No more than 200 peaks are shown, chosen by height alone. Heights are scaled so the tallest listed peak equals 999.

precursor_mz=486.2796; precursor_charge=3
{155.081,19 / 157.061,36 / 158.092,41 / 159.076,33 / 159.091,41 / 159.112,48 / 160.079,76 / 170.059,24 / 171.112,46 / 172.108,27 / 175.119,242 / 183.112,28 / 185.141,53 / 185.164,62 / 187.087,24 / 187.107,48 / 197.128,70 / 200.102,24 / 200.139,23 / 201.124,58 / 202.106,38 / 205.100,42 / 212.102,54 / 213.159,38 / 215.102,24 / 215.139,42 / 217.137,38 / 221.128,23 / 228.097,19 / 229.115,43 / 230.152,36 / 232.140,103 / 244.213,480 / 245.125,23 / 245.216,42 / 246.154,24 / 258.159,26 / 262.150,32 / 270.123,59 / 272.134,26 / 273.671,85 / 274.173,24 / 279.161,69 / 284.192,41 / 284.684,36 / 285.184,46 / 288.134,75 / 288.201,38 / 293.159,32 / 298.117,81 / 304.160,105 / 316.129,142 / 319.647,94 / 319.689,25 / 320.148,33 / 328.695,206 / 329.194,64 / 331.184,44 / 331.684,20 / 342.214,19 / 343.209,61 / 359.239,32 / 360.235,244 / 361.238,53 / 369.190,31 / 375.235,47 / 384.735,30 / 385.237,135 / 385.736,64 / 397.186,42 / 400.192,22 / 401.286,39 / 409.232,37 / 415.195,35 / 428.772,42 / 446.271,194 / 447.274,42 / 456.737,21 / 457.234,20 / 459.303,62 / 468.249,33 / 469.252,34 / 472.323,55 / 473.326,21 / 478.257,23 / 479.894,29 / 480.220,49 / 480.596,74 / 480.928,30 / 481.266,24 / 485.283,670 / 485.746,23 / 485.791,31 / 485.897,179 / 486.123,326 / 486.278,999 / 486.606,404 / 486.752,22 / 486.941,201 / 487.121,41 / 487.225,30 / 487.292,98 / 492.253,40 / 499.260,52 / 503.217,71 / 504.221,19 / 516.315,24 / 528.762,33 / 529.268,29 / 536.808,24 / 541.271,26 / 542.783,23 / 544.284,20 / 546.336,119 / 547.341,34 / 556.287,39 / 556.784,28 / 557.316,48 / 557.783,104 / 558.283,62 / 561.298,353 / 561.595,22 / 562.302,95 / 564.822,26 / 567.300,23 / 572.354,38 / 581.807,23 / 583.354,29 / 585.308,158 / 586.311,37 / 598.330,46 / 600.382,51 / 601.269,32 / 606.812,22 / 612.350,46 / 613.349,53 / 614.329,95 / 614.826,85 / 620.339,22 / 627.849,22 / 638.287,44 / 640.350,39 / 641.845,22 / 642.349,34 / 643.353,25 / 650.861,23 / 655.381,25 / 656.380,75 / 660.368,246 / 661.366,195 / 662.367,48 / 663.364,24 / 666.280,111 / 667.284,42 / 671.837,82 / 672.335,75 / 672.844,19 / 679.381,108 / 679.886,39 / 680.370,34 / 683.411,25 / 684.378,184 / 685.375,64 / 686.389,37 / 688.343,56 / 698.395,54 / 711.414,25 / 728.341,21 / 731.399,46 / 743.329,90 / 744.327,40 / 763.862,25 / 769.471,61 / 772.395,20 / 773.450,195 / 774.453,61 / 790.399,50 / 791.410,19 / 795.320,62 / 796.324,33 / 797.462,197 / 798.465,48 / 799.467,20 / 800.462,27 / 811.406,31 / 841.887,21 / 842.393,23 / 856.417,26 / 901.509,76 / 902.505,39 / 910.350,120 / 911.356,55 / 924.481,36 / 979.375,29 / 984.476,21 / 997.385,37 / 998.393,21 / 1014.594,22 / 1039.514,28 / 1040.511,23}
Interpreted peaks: y1 = 175.119; y2 = 262.150; y3 = 375.235; y4 = 446.271; y5 = 561.298; y6 = 660.368; y7 = 773.450; y13++ = 679.381; b6 = 585.308; b6++ = 293.159; b7 = 684.378; b8 = 797.462; y1-NH3 = 158.092; y2-NH3 = 245.125; y11-H2O++ = 613.349; b6-H2O = 567.300; a6 = 557.316; a7 = 656.380; a8 = 769.471; prec+++ = 486.278; y4 isotope = 447.274; y5 isotope = 562.302; b6 isotope = 586.311; y6 isotope = 661.366; y6 2nd isotope = 662.367; y6 3rd isotope = 663.364; y13++ isotope = 679.886; b7 isotope = 685.375; y7 isotope = 774.453; b8 isotope = 798.465; b8 2nd isotope = 799.467
ID: VGGRNTVLVDALSR [70%]; or VGGRNTVLVDAISR [30%]
Mass alone cannot separate the I and L versions.
Measured neutral mass: 1455.817 Da

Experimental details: Species of origin: Nicotiana benthamiana. Recorded for this sample: material: leaf; treatment: vehicle (DMSO). For digestion, trypsin was used. Measured on Q Exactive (HCD).